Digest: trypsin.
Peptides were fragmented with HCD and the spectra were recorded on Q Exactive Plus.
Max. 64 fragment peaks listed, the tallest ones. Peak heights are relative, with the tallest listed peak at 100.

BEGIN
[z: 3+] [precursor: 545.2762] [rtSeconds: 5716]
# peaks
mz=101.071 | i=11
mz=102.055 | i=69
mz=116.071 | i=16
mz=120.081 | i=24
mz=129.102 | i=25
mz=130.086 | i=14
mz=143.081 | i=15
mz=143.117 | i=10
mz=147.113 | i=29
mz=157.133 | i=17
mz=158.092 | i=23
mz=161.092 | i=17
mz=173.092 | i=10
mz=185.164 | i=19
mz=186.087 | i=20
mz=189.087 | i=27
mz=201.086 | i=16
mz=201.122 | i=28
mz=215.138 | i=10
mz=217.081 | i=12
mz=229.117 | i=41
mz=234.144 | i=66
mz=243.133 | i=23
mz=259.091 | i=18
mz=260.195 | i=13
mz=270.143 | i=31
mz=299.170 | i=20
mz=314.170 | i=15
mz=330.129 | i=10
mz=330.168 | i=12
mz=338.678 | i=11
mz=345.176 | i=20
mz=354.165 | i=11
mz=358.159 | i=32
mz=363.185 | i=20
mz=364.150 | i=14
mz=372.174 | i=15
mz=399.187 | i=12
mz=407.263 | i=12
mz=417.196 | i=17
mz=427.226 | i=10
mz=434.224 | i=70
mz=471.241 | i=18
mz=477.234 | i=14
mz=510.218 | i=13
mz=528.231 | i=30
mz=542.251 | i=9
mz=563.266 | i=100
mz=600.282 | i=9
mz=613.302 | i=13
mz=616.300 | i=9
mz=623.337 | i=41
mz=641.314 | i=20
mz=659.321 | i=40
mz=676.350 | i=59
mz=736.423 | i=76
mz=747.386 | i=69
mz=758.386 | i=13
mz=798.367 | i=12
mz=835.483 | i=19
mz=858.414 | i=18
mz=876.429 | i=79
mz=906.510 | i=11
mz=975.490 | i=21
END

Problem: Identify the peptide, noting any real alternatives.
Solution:
1. STVEEIVEALEAESK [very high, 99%]

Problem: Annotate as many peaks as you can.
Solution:
* 102.055 = E immonium
* 129.102 = y1-H2O
* 130.086 = y1-NH3
* 147.113 = y1
* 161.092 = a2
* 173.092 = y3-H2O^2
* 189.087 = b2
* 201.086 = internal EA
* 201.122 = internal TV
* 215.138 = internal EI-CO
* 217.081 = internal ES
* 229.117 = internal VE
* 234.144 = y2
* 243.133 = internal EI
* 259.091 = internal EE
* 270.143 = b3-H2O
* 314.170 = internal EAL
* 330.129 = internal EAE
* 330.168 = y6-NH3^2
* 338.678 = y6^2
* 345.176 = y3-H2O
* 354.165 = internal EEI-H2O
* 358.159 = internal VEE
* 363.185 = y3
* 372.174 = internal EEI
* 399.187 = b4-H2O
* 417.196 = b4
* 434.224 = y4
* 471.241 = internal VEEI
* 528.231 = b5-H2O
* 563.266 = y5
* 641.314 = b6-H2O
* 659.321 = b6
* 676.350 = y6
* 747.386 = y7
* 758.386 = b7
* 858.414 = y8-H2O
* 876.429 = y8
* 975.490 = y9
Further peaks fit a co-eluting peptide: NALQDGQAVISEFLK (3+), giving b2 186.087, y2 260.195, b3 299.170, y3 407.263, b4 427.226, y5 623.337, y6 736.423, b8 798.367